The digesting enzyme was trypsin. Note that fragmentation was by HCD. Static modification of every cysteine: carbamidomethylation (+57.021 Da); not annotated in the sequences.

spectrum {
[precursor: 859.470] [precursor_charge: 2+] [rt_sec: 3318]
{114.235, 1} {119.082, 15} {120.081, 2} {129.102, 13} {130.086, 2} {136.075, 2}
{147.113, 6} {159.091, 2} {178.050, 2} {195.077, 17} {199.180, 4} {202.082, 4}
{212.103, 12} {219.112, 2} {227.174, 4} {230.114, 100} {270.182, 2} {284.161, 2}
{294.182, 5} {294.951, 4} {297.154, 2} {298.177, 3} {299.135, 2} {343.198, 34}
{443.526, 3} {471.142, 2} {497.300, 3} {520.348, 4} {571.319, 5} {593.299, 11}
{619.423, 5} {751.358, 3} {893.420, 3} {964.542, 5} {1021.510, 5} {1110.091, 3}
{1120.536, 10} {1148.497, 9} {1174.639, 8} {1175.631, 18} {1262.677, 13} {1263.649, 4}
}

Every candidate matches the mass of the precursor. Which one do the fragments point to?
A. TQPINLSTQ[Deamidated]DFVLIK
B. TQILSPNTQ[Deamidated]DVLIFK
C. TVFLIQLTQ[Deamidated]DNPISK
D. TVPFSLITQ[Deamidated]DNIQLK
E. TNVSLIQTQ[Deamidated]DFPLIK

Answer: B
Number of matched b and y ions: 4 for A, 9 for B, 1 for C, 2 for D and 1 for E.

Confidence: 90%
Lower-ranked matches: TQILSPN[Deamidated]TQDVLIFK 10%
Assignments, assuming the first:
230.114,b2
343.198,b3
1175.631,y10
129.102,y1-H2O
1262.677,y11
212.103,b2-H2O
147.113,y1
619.423,y5
294.182,y2
964.542,y8
520.348,y4
227.174,internal-IL
199.180,internal-IL-CO
298.177,internal-LSP
299.135,internal-SPN
120.081,immonium F
130.086,y1-NH3